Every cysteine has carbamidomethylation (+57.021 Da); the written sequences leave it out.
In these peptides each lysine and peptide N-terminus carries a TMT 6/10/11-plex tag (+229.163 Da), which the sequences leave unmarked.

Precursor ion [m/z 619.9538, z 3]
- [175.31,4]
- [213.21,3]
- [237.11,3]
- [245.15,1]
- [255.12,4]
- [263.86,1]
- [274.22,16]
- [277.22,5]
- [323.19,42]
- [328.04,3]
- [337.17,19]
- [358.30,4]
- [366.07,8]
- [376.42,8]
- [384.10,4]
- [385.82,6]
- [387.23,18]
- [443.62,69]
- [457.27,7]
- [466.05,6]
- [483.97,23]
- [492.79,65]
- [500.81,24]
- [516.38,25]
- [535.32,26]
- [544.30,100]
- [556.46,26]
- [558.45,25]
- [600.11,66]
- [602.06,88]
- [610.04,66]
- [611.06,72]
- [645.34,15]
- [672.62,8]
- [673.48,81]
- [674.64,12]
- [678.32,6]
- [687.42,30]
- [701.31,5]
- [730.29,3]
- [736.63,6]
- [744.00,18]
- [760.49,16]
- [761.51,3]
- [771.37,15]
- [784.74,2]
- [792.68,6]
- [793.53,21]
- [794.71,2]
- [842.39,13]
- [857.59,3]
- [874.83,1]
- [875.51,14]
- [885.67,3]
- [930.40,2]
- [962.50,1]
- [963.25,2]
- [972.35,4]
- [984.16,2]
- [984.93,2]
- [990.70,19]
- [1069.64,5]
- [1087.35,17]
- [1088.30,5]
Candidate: QVS(ph)FPDDDEEIVR
Confidence: very strong, 99%
Molecular formula: C74[13C]4H122N18[15N]O31P | Monoisotopic mass: 1856.8396 Da | Explained intensity: 53% | Cleavages seen: 11 of 12 | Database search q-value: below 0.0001 | Taxon: Homo sapiens | Observed mass: 1856.840 Da | Residues whose order the peaks leave open: S3-F4
Fragment matches: 544.30 = y(9) 2+; 673.48 = b(4)-H3PO4; 443.62 = b(6)-H3PO4 2+; 323.19 = y(5) 2+; 687.42 = b(10)-H3PO4 2+; 535.32 = y(9)-H2O 2+; 558.45 = b(8)-H3PO4 2+; 516.38 = y(4); 500.81 = b(7)-H3PO4 2+; 990.70 = y(8); 387.23 = y(3); 744.00 = b(11)-H3PO4 2+; 1087.35 = y(9); 760.49 = y(6); 274.22 = y(2); 645.34 = y(5); 771.37 = b(4); 875.51 = y(7); 842.39 = b(12) 2+; 674.64 = b(4)-H3PO4 isotope; 457.27 = b(2); 1088.30 = y(9) isotope; 701.31 = y(11) 2+; 175.31 = y(1); 358.30 = b(1); 761.51 = y(6) isotope

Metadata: Biological source: Homo sapiens. Sample conditions: strain: ALL-5 primary acute lymphoblastic leukemia cells; material: cells (G1 phase, elutriated); health: acute lymphoblastic leukemia; medium: Iscove's Modified Dulbecco's Medium with supplements; extract: phosphopeptide enriched (TiO2 and Fe-NTA). The peptides result from digestion with trypsin. Spectrometer: Orbitrap Fusion Lumos. The fragment scans are low resolution (about ±0.5 m/z).